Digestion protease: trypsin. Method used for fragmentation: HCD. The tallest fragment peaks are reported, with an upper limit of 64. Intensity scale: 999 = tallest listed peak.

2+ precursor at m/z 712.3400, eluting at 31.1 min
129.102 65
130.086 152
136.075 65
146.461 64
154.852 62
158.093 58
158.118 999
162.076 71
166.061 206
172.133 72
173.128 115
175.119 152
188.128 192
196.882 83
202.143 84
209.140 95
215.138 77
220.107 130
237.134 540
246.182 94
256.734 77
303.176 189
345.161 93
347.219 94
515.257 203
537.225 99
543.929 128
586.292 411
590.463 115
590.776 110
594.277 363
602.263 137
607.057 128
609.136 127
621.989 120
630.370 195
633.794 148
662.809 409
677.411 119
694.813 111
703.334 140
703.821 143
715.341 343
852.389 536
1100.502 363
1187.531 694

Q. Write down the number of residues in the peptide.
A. Number of residues: 12.

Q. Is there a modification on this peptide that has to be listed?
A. Yes, this peptide has deamidation on N10.

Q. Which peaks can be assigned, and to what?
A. 175.12 -> y1 +R | 303.18 -> y2 +Q | 515.26 -> y4 +PN(deam) | 586.29 -> y5 +A | 715.34 -> y6 +E | 852.39 -> y7 +H | 1100.50 -> y9 +FT | 1187.53 -> y10 +S | 594.28 -> y10^2 | 662.81 -> y11^2 +H | 237.13 -> b2 +VH | 158.09 -> y1-NH3 | 209.14 -> a2 | 703.33 -> prec-H2O^2 | 703.82 -> prec-NH3^2

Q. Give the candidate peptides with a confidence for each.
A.
* VHSFTHEAPN(deam)QR | 0.90
* VHSFTHEAPNQ(deam)R | 0.10
Too few site-determining ions to place the modification firmly.

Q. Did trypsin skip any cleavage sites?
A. No missed sites.

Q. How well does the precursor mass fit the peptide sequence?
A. Taking 712.3393 as the calculated m/z, the error equals +1.0 ppm.